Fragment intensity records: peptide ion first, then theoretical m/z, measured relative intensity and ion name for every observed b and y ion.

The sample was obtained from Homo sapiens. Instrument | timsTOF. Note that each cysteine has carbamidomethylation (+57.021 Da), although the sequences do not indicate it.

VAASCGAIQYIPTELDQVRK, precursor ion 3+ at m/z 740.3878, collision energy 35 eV
242.150 22 b3
303.214 15 y2
489.213 31 b5
494.775 15 y8 2+
530.341 38 y4
543.301 100 y9 2+
546.234 14 b6
599.843 27 y10 2+
617.271 29 b7
645.368 18 y5
681.375 17 y11 2+
730.355 17 b8
745.404 32 y12 2+
758.452 6 y6
801.946 35 y13 2+
837.465 14 y14 2+
858.414 16 b9
865.975 16 y15 2+
887.495 6 y7
945.991 8 y16 2+
988.542 10 y8
989.507 39 y17 2+
1021.477 24 b10
1025.025 55 y18 2+
1060.544 19 y19 2+
1085.595 96 y9
1134.561 12 b11
1198.679 27 y10
1361.742 10 y11

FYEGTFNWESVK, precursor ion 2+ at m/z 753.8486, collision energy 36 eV
311.139 60 b2
333.213 47 y3
440.182 56 b3
462.256 29 y4
497.203 29 b4
598.251 17 b5
648.335 26 y5
745.319 42 b6
762.378 100 y6
859.362 49 b7
909.446 92 y7
1010.494 32 y8
1067.516 67 y9
1174.484 28 b9
1196.558 98 y10
1359.622 18 y11
1360.584 41 b11

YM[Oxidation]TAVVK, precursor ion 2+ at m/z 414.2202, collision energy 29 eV
246.181 48 y2
311.106 100 b2
412.154 41 b3
416.287 71 y4
483.191 58 b4
517.334 65 y5
664.370 41 y6

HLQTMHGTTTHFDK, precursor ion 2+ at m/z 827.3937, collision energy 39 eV
251.150 61 b2
262.140 66 y2
379.209 89 b3
409.208 74 y3
480.257 47 b4
546.267 44 y4
611.297 41 b5
647.315 49 y5
748.356 78 b6
748.362 54 y6
805.377 70 b7
849.410 30 y7
906.425 90 b8
906.432 34 y8
1007.473 85 b9
1043.490 100 y9
1108.520 41 b10
1174.531 42 y10
1245.579 52 b11
1275.579 32 y11
1403.637 70 y12

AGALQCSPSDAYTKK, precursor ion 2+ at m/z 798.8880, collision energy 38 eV
200.103 97 b3
275.208 59 y2
313.187 29 b4
376.255 99 y3
441.246 92 b5
539.319 73 y4
601.276 93 b6
610.356 100 y5
688.308 46 b7
725.383 77 y6
812.415 43 y7
909.468 44 y8
996.500 36 y9
1058.457 26 b11
1156.530 33 y10
1284.589 33 y11
1525.732 27 y14

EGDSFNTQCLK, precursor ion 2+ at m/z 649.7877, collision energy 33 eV
302.098 25 b3
420.228 48 y3
536.199 33 b5
548.286 17 y4
649.334 64 y5
650.242 35 b6
763.377 100 y6
879.348 15 b8
910.445 32 y7
997.477 24 y8
1112.504 29 y9

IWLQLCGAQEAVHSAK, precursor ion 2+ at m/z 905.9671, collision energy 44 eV
300.171 100 b2
305.182 66 y3
413.255 35 b3
442.241 57 y4
541.309 27 y5
541.313 58 b4
612.346 45 y6
654.397 45 b5
814.428 80 b6
869.448 41 y8
997.506 64 y10
1157.537 32 y11
1270.621 16 y12
1270.625 18 b11
1369.693 44 b12

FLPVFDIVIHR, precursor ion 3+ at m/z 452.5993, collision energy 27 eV
425.262 36 y3
499.793 46 y8 2+
524.330 100 y4
548.319 36 y9 2+
637.414 32 y5
752.441 47 y6
899.510 30 y7
998.578 48 y8

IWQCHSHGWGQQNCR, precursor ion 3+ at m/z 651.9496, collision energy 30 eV
300.171 30 b2
335.150 67 y2
428.229 61 b3
449.193 38 y3
474.709 58 y7 2+
503.220 32 y8 2+
503.719 80 b8 2+
571.749 23 y9 2+
577.251 51 y4
596.759 73 b9 2+
615.265 46 y10 2+
683.795 55 y11 2+
689.299 37 b11 2+
705.310 18 y5
762.331 20 y6
763.810 51 y12 2+
827.839 82 y13 2+
920.879 100 y14 2+
948.410 38 y7
949.410 31 b7
1005.432 29 y8
1006.431 20 b8
1142.491 20 y9
1192.510 21 b9
1229.523 25 y10

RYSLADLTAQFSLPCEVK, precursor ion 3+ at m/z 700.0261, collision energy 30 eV
632.307 65 y5
640.321 100 y11 2+
745.391 55 y6
819.436 52 b7
832.423 42 y7
920.484 27 b8
979.492 68 y8
991.521 41 b9
1119.579 21 b10
1466.764 40 b13

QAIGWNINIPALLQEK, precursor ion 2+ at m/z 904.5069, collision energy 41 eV
276.155 27 y2
313.187 42 b3
370.208 72 b4
404.214 39 y3
517.298 65 y4
556.288 46 b5
630.382 38 y5
670.331 25 b6
701.419 22 y6
783.415 30 b7
798.472 100 y7
897.458 26 b8
911.556 35 y8
1010.542 53 b9
1025.599 37 y9
1138.683 29 y10
1178.632 24 b11
1252.726 23 y11
1291.716 28 b12
1438.805 30 y12
1495.827 18 y13
1532.858 44 b14
1608.911 40 y14

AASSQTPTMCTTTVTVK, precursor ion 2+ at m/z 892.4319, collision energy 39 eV
347.229 73 y3
445.204 43 b5
546.252 100 b6
547.345 68 y5
643.305 38 b7
749.440 73 y7
875.393 43 b9
1040.511 30 y9
1141.559 42 y10
1238.612 43 y11
1339.660 29 y12
1437.635 59 b14

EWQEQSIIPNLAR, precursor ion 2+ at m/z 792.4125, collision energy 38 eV
246.156 19 y2
316.129 14 b2
444.188 19 b3
473.283 17 y4
570.336 100 y5
573.230 21 b4
683.420 49 y6
701.289 9 b5
788.321 22 b6
796.504 6 y7
883.536 18 y8
901.405 16 b7
1011.595 22 y9
1014.489 15 b8
1140.637 21 y10
1268.696 8 y11